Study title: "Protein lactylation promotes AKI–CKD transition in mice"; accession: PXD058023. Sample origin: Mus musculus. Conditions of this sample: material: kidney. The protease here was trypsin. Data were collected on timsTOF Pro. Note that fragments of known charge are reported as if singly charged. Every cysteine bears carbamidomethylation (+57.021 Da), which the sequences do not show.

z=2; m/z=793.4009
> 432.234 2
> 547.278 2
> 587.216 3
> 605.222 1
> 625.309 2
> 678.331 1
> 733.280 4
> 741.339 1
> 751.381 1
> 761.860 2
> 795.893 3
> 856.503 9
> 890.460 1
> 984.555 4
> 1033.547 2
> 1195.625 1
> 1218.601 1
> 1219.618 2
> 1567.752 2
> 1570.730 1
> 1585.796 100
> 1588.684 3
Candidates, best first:
1) GPGGVWAAEK[hydroxyisobutyryl]ISDGR (prob. 0.40)
Precursor neutral mass: 1584.787 Da
Ion assignments: 547.278 is y5; 625.309 is b7; 678.331 is b8-H2O; 890.460 is y7; 1218.601 is y10; 1585.796 is precursor